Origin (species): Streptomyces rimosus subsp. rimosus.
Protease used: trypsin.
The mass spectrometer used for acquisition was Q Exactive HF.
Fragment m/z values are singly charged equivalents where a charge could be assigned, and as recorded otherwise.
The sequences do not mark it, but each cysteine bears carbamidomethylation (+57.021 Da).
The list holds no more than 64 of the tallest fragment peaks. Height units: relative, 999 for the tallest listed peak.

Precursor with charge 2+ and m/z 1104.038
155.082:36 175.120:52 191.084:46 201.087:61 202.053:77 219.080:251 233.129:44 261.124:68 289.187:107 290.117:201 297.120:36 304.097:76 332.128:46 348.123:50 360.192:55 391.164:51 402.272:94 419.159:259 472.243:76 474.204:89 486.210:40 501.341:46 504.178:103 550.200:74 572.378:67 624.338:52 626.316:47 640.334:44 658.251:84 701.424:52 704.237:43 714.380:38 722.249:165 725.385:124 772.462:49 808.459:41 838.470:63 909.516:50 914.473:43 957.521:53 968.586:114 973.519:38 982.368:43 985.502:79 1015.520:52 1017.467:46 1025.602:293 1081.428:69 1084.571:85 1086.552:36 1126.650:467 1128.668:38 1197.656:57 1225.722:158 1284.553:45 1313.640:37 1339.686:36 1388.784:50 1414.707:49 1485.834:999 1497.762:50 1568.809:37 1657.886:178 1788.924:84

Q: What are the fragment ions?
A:
mz,ion
289.187,y3
402.272,y4
501.341,y5
572.378,y6
701.424,y7
772.462,y8
968.586,y10
1025.602,y11
1126.650,y12
1225.722,y13
1388.784,y14
1485.834,y15
1657.886,y17
1788.924,y18
219.080,b2
290.117,b3
419.159,b4
550.200,b5
722.249,b7
982.368,b9
1081.428,b10
155.082,b2-CH4SO
658.251,b7-CH4SO
704.237,b7-H2O
191.084,a2
391.164,a4
201.087,internal AE
233.129,internal PY-CO
261.124,internal PY
304.097,internal MGD
332.128,internal AEM
348.123,internal M[+15.9949]AE
360.192,internal PYV

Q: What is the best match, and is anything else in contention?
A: AM[+15.9949]AEMGDPYVTGPVAEAVIAAK - 99%

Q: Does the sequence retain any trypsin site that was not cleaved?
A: None present.

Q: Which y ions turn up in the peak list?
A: y3, y4, y5, y6, y7, y8, y10, y11, y12, y13, y14, y15, y17 and y18.

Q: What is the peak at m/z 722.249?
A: The ion b7 accounts for m/z 722.249: the first 7 residues (AMAEMGD), charge 1+.

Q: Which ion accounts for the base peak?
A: m/z 1485.834, ion y15, the last 15 residues (PYVTGPVAEAVIAAK), charge 1+.